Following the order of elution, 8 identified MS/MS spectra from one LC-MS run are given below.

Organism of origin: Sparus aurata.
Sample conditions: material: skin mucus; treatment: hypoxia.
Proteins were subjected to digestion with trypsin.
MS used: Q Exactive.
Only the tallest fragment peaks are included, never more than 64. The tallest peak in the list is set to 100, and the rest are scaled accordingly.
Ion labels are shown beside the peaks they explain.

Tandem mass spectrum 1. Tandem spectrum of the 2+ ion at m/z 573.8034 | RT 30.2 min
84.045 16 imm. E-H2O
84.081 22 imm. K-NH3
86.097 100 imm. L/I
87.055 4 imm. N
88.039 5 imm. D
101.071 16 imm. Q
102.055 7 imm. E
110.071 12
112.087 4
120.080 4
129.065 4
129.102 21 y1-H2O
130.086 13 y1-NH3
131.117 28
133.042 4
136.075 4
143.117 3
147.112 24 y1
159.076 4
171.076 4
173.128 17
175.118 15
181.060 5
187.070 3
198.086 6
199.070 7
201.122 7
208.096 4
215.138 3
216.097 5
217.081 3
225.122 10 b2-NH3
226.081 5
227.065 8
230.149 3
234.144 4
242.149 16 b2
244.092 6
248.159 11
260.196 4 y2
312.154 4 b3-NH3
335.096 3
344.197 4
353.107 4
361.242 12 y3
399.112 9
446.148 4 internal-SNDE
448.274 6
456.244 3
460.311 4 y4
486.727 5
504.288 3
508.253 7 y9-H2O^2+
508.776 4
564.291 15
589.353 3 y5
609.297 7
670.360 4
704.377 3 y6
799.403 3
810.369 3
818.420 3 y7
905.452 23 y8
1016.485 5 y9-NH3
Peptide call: LQSNDEVTIK (confidence 99%)
Chemical formula: C48H83N13O19
Intensity explained: 56%

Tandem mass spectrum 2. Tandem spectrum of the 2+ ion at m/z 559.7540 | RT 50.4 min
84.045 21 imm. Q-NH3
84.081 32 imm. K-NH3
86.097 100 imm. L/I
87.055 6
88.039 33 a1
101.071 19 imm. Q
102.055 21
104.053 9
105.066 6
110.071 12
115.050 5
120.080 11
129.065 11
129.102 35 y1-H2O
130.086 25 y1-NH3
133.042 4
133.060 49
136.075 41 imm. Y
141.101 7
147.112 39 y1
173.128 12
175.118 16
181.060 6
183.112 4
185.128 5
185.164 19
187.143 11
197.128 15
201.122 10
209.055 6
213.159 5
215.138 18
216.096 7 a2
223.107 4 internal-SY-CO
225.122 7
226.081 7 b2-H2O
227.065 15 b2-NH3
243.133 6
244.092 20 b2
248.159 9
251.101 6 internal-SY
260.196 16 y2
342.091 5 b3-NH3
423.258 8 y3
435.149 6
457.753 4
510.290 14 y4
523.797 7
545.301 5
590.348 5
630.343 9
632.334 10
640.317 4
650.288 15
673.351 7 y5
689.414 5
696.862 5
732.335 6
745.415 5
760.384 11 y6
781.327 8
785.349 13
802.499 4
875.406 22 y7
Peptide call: DQDSYSYLK (confidence 99%)
Chemical formula: C49H71N11O19
Intensity explained: 55%

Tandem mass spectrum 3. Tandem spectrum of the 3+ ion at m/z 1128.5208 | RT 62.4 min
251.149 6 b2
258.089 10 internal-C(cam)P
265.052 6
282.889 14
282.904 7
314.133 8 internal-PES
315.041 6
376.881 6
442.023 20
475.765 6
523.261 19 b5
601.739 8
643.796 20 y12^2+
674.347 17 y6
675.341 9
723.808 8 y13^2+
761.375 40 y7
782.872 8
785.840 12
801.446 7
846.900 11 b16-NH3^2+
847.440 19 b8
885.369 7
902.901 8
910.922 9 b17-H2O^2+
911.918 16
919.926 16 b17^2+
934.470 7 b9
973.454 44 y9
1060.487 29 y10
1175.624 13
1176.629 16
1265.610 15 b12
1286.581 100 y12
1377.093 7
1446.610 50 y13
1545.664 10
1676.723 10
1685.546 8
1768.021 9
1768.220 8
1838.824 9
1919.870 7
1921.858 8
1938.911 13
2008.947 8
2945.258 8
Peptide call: LHASNPNLSTTETNTQEVC(cam)PESPDSPTDVSR (confidence 90%)
Chemical formula: C137H219N41O57S
Intensity explained: 61%

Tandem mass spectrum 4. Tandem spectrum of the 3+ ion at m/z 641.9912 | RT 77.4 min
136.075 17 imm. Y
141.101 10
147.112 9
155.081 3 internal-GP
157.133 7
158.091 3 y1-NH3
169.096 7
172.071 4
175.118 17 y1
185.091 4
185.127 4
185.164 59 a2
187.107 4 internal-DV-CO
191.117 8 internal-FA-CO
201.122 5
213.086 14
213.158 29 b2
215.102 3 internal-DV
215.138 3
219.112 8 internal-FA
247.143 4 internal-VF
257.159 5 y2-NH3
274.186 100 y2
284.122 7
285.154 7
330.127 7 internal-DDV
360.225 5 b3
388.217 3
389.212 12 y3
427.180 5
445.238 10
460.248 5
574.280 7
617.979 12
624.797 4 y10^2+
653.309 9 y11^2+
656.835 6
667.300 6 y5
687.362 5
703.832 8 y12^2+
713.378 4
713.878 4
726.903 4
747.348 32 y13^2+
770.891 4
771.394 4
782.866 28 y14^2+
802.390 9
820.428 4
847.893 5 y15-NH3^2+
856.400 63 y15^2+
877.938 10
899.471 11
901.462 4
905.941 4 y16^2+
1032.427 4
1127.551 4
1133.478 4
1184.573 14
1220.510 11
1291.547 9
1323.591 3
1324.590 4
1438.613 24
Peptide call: LVFASTGPVNRDYDDVR (confidence 99%)
Chemical formula: C84H130N24O28
Intensity explained: 62%

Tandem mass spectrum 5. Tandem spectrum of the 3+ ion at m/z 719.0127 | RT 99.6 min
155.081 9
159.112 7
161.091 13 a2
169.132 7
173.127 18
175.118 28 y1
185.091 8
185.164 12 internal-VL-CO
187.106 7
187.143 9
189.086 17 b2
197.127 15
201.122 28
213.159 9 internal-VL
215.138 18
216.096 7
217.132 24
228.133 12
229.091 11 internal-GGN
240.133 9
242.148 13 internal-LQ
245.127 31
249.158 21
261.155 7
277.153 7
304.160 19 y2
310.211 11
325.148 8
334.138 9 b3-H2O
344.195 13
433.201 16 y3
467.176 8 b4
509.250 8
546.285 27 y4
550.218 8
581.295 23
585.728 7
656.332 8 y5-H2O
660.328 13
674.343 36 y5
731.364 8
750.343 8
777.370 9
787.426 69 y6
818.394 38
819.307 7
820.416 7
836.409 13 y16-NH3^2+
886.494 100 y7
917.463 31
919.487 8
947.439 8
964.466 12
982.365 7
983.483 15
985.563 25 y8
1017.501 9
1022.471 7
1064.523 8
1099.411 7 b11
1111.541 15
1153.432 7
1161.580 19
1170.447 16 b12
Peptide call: TSYDTTDSGGNAVVLQLEER (confidence 99%)
Chemical formula: C89H143N25O37
Intensity explained: 45%

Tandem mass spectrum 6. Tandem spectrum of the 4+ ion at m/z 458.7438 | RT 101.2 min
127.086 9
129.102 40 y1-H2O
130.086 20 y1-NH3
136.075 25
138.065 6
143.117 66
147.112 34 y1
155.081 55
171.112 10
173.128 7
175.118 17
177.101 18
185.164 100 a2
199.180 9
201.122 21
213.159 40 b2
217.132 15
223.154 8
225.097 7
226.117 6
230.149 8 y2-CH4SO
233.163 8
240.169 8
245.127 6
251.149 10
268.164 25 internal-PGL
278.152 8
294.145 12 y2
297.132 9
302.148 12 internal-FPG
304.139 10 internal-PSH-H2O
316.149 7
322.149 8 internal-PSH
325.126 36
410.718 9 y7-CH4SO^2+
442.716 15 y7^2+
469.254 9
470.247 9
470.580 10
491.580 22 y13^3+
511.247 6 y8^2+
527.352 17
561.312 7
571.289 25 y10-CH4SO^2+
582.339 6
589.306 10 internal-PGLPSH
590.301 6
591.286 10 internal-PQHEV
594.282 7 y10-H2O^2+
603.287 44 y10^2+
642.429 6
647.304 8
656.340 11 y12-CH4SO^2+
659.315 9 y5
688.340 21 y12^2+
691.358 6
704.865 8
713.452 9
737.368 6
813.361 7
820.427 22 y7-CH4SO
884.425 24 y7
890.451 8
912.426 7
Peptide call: VIFPGLPSHPQHEVM(ox)K (confidence 99%)
Chemical formula: C84H130N22O22S
Intensity explained: 52%

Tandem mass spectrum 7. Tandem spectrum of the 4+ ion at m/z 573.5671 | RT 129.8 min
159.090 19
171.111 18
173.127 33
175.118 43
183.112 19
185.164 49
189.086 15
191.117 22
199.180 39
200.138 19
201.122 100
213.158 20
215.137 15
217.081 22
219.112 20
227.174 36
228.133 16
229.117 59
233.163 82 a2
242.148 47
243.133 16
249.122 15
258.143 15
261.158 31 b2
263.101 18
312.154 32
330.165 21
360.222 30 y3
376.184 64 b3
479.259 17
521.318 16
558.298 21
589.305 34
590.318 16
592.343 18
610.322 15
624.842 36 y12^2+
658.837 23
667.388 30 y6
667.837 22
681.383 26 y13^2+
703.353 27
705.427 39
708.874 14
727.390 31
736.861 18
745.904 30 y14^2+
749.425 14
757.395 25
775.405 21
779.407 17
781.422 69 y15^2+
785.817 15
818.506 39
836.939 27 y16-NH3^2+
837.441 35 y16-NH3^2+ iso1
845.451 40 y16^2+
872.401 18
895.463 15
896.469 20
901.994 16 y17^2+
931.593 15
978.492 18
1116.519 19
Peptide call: LFDLLQAELAARPADAHVNVK (confidence 99%)
Chemical formula: C103H167N29O30
Intensity explained: 29%

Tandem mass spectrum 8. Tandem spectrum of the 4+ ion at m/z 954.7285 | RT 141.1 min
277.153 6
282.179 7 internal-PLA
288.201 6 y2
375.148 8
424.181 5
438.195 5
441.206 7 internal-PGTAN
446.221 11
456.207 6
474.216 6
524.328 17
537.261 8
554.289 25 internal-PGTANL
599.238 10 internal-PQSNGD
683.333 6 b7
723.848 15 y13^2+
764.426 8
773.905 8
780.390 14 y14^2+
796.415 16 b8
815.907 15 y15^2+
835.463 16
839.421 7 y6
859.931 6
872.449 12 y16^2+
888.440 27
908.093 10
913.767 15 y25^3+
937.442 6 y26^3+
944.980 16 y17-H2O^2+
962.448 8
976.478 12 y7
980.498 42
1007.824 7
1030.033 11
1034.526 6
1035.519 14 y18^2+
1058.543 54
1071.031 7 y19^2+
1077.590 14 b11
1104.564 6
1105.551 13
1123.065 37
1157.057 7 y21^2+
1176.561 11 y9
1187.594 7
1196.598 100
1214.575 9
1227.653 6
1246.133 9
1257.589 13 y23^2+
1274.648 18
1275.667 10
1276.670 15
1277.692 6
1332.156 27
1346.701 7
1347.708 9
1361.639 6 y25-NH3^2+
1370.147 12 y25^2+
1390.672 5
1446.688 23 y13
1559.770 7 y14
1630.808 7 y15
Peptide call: LEPGTANLPLAPQSNGDAYYLAIGGGVAEHNWNHIR (confidence 90%)
Chemical formula: C170H255N49O52
Intensity explained: 36%